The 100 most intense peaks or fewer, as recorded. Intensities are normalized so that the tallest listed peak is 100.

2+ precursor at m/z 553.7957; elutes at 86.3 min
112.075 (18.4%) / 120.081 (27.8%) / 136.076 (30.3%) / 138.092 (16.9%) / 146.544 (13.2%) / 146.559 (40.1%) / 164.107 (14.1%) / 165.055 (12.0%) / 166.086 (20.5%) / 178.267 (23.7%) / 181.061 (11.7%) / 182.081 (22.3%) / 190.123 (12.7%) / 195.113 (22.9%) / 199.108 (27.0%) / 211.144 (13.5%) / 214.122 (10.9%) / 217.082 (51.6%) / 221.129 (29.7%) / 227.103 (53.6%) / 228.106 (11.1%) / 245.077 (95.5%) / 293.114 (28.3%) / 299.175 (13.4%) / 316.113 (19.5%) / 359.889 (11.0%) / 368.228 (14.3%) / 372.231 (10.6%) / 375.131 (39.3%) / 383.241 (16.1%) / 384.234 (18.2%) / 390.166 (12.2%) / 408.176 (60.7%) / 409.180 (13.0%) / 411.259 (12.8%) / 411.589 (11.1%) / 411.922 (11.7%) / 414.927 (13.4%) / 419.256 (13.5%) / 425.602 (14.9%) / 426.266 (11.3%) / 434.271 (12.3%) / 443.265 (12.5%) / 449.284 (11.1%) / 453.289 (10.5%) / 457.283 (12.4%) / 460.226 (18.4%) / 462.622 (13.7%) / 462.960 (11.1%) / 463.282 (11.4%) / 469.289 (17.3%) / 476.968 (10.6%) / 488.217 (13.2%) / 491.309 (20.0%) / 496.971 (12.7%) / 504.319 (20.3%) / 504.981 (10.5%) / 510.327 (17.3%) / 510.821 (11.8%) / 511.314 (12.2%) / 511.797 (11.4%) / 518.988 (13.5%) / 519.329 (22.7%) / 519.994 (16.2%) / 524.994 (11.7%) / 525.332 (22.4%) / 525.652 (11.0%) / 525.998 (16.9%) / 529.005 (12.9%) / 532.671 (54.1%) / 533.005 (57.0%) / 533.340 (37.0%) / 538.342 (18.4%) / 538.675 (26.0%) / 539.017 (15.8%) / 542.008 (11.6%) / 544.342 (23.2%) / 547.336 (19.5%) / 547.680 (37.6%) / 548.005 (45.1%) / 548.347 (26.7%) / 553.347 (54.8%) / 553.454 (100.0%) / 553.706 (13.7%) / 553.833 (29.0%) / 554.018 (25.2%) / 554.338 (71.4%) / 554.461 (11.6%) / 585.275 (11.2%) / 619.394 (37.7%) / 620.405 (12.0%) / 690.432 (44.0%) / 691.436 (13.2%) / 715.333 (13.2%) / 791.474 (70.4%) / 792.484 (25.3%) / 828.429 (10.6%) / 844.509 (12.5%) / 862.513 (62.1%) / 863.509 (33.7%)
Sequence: DEATAARLLF (99%)
Modified residues: none; Elemental formula: C49H79N13O16; Precursor error: +0.1 ppm; Source protein: Deoxycytidylate deaminase (DCTD, P32321); Location: 136-145; Species: Homo sapiens; Stretches of unproven order: D1-E2
Fragment annotation: 166.086 = y1 +F, 548.347 = y4 +RLL, 619.394 = y5 +A, 690.432 = y6 +A, 791.474 = y7 +T, 862.513 = y8 +A, 245.077 = b2 +DE, 316.113 = b3 +A, 715.333 = b7, 828.429 = b8 +L, 844.509 = y8-H2O, 217.082 = a2, 120.081 = imm. F, 691.436 = y6 isotope, 792.484 = y7 isotope

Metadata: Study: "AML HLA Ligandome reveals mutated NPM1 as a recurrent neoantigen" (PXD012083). The sample is from Homo sapiens. Cell lysis, HLA class I capture with W6/32 or HLA-DR capture with L243 on Protein A Sepharose, acetic acid elution, MWCO filtration, C18 StageTip desalting; nanoLC-MS/MS on in-house C18 columns, Orbitrap Elite (patients) or Fusion Lumos (cell lines). Sample conditions: clinical group: acute myeloid leukemia; extract: HLA-bound peptides (immunoprecipitation). No protease digestion was performed before the peptides were measured. The method of fragmentation was HCD.